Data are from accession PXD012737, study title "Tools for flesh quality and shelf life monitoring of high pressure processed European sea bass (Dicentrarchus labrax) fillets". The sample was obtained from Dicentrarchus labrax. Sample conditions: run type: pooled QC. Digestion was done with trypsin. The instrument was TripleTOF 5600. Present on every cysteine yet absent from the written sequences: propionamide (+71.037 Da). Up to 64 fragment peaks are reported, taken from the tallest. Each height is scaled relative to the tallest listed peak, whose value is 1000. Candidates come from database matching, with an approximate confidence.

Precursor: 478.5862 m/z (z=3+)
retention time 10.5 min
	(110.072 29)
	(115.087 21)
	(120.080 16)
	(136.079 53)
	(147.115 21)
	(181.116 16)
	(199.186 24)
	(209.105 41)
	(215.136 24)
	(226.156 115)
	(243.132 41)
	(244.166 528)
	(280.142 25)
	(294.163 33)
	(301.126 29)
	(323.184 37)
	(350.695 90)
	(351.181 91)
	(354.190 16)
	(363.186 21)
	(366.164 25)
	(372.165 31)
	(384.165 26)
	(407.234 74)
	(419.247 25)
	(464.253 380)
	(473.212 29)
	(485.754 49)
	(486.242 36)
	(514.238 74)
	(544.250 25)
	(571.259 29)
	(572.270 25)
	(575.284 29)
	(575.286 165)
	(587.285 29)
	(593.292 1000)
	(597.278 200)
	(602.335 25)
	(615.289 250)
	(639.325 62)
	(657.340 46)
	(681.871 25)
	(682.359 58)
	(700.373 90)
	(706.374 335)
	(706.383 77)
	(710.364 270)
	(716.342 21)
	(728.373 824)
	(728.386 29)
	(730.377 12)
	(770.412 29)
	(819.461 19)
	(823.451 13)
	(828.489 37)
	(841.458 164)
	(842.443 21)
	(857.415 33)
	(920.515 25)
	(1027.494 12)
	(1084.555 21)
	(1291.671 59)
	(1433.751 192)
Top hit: AAAHYTLIEGYPK 0.99
Formula: C67H100N16O19
Theoretical neutral mass: 1432.7351 Da
Explained intensity: 79%
Bonds covered: 10 of 12
Measured neutral mass: 1432.737 Da
Order not shown by the fragments: A3-H4
Peak assignments: 147.115 [y1], 244.166 [y2], 407.234 [y3], 464.253 [y4], 593.292 [y5], 706.374 [y6], 819.461 [y7], 920.515 [y8], 1291.671 [y11], 351.181 [b4], 514.238 [b5], 615.289 [b6], 728.373 [b7], 841.458 [b8], 485.754 [b9 2+], 226.156 [y2-H2O], 575.284 [y5-H2O], 597.278 [b6-H2O], 710.364 [b7-H2O], 823.451 [b8-H2O], 115.087 [a2], 323.184 [a4], 1433.751 [precursor], 209.105 [internal AH], 280.142 [internal AAH], 372.165 [internal AHY], 473.212 [internal AHYT], 110.072 [immonium H]